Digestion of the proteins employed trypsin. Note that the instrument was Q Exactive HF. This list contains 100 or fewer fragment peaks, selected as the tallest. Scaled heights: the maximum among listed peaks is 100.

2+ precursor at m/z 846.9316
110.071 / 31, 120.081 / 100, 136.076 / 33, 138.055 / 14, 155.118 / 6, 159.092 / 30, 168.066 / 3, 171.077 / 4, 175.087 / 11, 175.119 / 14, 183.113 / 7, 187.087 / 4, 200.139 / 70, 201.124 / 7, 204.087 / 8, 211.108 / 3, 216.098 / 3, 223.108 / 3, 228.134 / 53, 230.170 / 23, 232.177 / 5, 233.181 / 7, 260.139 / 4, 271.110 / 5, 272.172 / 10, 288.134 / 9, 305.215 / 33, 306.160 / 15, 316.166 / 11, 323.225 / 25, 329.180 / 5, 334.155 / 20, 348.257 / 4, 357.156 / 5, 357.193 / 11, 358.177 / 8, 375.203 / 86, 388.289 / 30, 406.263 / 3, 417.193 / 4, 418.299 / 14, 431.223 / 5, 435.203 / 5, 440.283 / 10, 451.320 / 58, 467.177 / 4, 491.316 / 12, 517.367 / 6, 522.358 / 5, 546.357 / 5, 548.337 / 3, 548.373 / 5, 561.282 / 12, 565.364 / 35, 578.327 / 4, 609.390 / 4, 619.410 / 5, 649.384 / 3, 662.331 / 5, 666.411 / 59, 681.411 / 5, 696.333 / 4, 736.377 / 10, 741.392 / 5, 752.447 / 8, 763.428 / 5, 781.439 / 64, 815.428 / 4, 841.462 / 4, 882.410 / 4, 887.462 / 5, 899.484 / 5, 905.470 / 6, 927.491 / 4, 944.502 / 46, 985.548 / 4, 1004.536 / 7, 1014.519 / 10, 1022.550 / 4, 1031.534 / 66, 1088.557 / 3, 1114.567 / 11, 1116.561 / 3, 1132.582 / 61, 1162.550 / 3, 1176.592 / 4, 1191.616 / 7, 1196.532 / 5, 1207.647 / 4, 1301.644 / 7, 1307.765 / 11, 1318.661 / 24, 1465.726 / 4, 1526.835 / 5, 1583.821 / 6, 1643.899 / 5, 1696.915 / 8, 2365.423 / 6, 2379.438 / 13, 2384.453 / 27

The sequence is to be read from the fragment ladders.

The precursor appears at m/z 846.9316 with charge 2+; its neutral mass is 1691.849 Da.

y ladder (C-terminus first), start = water + proton (19.018):
y1 451.320: +432.302 = K(+304.21)
y2 565.364: +114.044 = N
y3 666.411: +101.047 = T
y4 781.439: +115.028 = D
y5 944.502: +163.063 = Y
y6 1031.534: +87.032 = S
y7 1132.582: +101.048 = T
y8 1318.661: +186.079 = W
y9 1465.726: +147.065 = F
Remaining mass between the last y ion and MH+: 227.13 = possibly A + R, or L/I + N, or Q + V

Here is the b series, read from the N-terminus and starting from a proton (1.007):
b2 228.134: +227.127 = possibly A + R, or L/I + N, or Q + V
b3 375.203: +147.069 = F
b4 561.282: +186.079 = W
b5 662.331: +101.049 = T

That gives <gap 227.127>FWTSYDTNK(tmtpro); these steps do not settle the rest.

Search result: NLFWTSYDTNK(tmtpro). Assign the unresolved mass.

Gap 227.127 -> NL (227.127)
Total: 1691.848 Da calculated, 1691.849 Da from the precursor.

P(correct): 99%
Fragment assignments: 451.320 is y1; 565.364 is y2; 666.411 is y3; 781.439 is y4; 944.502 is y5; 1031.534 is y6; 1132.582 is y7; 1318.661 is y8; 1465.726 is y9; 228.134 is b2; 375.203 is b3; 561.282 is b4; 662.331 is b5; 548.337 is y2-NH3; 649.384 is y3-NH3; 763.428 is y4-H2O; 1114.567 is y7-H2O; 1301.644 is y8-NH3; 211.108 is b2-NH3; 357.193 is b3-H2O; 358.177 is b3-NH3; 200.139 is a2; 216.098 is internal-TN; 260.139 is internal-WT-CO; 288.134 is internal-WT; 306.160 is internal-FW-CO; 334.155 is internal-FW; 417.193 is internal-FWT-H2O; 435.203 is internal-FWT; 467.177 is internal-TSYD; 120.081 is immonium F; 136.076 is immonium Y; 159.092 is immonium W; 305.215 is whole tag